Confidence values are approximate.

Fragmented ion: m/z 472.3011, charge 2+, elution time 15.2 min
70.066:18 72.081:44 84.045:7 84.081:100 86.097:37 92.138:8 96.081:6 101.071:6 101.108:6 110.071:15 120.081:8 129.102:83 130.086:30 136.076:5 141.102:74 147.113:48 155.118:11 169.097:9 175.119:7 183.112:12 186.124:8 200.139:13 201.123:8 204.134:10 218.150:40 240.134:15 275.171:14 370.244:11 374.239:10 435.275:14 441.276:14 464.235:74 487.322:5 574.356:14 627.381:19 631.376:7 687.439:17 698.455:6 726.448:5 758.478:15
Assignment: (+57.02)-KAISLGVAK
Conf.: weak
Not ruled out: K(+57.02)AISLGVAK [very weak]
Protein: Fructose-1,6-bisphosphate aldolase, class II (fba, C7G5D8); Location: 219-227; Measured neutral mass: 942.588 Da
Peaks accounted for (first sequence):
84.081  immonium K-NH3
129.102  y1-H2O
147.113  y1
72.081  immonium V
218.150  y2
86.097  immonium L/I
130.086  y1-NH3
627.381  b6
687.439  y7
240.134  b2-NH3
758.478  y8
574.356  y6
200.139  y2-H2O
370.244  b3
374.239  y4
186.124  b1
201.123  y2-NH3
101.108  immonium K
698.455  a7
487.322  y5
726.448  b7

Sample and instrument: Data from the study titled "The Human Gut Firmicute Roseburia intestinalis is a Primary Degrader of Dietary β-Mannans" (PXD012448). organism=Roseburia intestinalis L1-82. Sample conditions: strain: L1-82; genome: PRJNA30005; medium: YCFA with 0.5% glucose; time: mid-exponential phase. Proteolysis: trypsin. Fragmentation was carried out by HCD, with Q Exactive as the instrument.